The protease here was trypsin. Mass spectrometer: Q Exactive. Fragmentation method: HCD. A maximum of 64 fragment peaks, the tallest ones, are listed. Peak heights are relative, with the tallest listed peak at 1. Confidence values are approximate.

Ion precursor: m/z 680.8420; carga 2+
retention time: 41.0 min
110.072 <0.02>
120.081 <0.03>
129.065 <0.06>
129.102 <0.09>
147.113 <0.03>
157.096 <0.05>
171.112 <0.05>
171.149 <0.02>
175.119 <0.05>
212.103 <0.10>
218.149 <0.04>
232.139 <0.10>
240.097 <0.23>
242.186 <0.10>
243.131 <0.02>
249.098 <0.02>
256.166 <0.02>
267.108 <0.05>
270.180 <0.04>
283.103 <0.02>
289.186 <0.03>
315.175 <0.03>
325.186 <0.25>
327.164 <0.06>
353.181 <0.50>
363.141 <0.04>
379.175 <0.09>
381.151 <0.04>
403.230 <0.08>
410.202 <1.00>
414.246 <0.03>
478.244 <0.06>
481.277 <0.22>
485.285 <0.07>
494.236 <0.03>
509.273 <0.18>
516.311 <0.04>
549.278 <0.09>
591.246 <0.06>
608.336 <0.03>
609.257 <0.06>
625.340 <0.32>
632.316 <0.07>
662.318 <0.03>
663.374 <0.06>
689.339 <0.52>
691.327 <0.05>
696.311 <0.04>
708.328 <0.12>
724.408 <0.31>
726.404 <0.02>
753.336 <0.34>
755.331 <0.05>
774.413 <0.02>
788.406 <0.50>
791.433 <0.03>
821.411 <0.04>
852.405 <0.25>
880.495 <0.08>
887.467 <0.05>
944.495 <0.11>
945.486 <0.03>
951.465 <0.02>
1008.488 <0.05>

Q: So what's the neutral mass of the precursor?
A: The m/z less the proton mass (1.00728), all multiplied by 2, is 1359.669 Da.

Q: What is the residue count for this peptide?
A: The peptide has 13 residues.

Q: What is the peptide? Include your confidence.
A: (-17.03)-QQIGVVGM(+15.99)AVM(+15.99)GR [0.99]

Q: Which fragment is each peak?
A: 129.102 (int GV-CO) | 157.096 (int GV) | 171.112 (int IG) | 175.119 (y1) | 212.103 (a2) | 232.139 (y2) | 240.097 (b2) | 256.166 (int GVV) | 270.180 (int IGV) | 315.175 (y3-CH4SO) | 325.186 (a3) | 353.181 (b3) | 379.175 (y3) | 410.202 (b4) | 414.246 (y4-CH4SO) | 478.244 (y4) | 481.277 (a5) | 509.273 (b5) | 549.278 (y5) | 608.336 (b6) | 632.316 (y6-CH4SO) | 689.339 (y7-CH4SO) | 696.311 (y6) | 753.336 (y7) | 788.406 (y8-CH4SO) | 852.405 (y8) | 944.495 (y10-CH4SO) | 951.465 (y9) | 1008.488 (y10)

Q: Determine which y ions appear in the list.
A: y1, y2, y3, y4, y5, y6, y7, y8, y9 and y10.